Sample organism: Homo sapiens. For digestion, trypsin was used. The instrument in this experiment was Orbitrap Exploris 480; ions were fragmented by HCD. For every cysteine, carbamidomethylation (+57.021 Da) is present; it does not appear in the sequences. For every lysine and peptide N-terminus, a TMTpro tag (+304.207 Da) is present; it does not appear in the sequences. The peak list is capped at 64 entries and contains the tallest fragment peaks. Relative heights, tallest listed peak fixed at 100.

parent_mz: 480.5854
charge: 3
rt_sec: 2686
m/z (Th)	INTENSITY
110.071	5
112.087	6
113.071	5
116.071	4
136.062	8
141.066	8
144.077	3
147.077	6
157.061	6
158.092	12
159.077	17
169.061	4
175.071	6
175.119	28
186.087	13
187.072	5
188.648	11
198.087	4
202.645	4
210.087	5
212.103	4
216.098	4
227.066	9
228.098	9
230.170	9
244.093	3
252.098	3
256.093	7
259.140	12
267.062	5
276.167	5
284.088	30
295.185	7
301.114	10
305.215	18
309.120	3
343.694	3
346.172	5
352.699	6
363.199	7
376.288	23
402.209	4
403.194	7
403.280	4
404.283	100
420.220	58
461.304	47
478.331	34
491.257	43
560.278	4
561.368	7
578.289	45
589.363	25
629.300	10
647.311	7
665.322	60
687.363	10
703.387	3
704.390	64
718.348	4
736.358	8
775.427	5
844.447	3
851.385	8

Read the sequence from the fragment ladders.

The precursor at m/z 480.5854 with charge 3+ has a neutral mass of 1438.734 Da.

Here is the y series, read from the C-terminus and starting from water plus a proton (19.018):
y1 175.119: +156.101 = R
y2 276.167: +101.048 = T
y3 363.199: +87.032 = S
y4 420.220: +57.021 = G
y5 491.257: +71.037 = A
y6 578.289: +87.032 = S
y7 665.322: +87.033 = S
y8 736.358: +71.036 = A
y9 851.385: +115.027 = D
Beyond the last y ion, up to the whole peptide (MH+): 588.36 = a gap consistent with Q + R, after taking off the terminal +304.21

The b series goes from the N-terminus, and its starting value is a proton (1.007):
b1 404.283: +403.276 = V with the terminal +304.21
b2 461.304: +57.021 = G
b3 589.363: +128.059 = Q
b4 704.390: +115.027 = D
b5 775.427: +71.037 = A

Peptide match VGQDASSAGSTR; calc. mass 1438.734 Da.

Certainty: high
What each peak is: {"b1": 404.283, "b4": 704.390, "y7": 665.322, "y4": 420.220, "b2": 461.304, "y6": 578.289, "y5": 491.257, "y1": 175.119, "b3": 589.363, "a1": 376.288, "intact tag": 305.215, "internal-AS": 159.077, "internal-GQ": 186.087, "y1-NH3": 158.092, "y2-NH3": 259.140, "b4-NH3": 687.363, "internal-GQD": 301.114, "y8": 736.358, "internal-AS-H2O": 141.066, "y9": 851.385, "y4-NH3": 403.194, "y3": 363.199, "y7-H2O": 647.311, "a3": 561.368, "internal-SS-H2O": 157.061, "R-NH3 immonium": 112.087, "internal-SS": 175.071, "internal-SS-CO": 147.077, "internal-DA": 187.072, "b5": 775.427, "y2": 276.167, "y3-NH3": 346.172, "y6-H2O": 560.278, "y8-H2O": 718.348, "y4-H2O": 402.209, "internal-SAG": 216.098, "internal-SAG-H2O": 198.087, "b6-H2O": 844.447, "internal-QD": 244.093}